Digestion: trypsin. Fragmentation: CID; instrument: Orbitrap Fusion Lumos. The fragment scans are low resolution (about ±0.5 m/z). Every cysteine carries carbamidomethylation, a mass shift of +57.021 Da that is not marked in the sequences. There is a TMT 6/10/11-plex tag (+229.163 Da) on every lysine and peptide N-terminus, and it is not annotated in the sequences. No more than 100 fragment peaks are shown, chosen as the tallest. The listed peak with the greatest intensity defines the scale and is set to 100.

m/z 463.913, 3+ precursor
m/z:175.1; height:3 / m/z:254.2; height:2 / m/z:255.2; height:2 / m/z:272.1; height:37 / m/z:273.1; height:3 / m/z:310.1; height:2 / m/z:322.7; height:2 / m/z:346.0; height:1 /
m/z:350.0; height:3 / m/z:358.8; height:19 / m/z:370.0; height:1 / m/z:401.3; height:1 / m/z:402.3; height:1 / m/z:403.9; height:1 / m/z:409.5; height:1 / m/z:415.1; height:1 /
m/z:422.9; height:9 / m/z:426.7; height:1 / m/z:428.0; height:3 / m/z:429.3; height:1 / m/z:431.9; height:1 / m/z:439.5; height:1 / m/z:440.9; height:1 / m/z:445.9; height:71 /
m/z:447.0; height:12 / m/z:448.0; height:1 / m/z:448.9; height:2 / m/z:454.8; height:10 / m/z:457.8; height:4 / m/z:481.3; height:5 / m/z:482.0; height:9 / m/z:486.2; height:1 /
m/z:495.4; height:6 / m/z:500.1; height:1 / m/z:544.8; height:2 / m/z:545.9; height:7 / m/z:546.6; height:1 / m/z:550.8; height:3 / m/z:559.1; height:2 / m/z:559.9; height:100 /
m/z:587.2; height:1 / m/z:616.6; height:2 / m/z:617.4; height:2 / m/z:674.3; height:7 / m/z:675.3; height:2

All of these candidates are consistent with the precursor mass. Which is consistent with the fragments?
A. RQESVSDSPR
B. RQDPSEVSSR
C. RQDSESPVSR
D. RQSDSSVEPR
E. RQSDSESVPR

RQSDSSVEPR, labeled D. Matches (b and y ions) = 6 for A, 2 for B, 7 for C, 11 for D and 8 for E.

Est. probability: 99%
Peak identities: y1 = 175.1 | y2 = 272.1 | y6 = 674.3 | b4++ = 358.8 | b6++ = 445.9 | b7++ = 495.4 | b8++ = 559.9 | b8-H2O++ = 550.8 | y6 iso1 = 675.3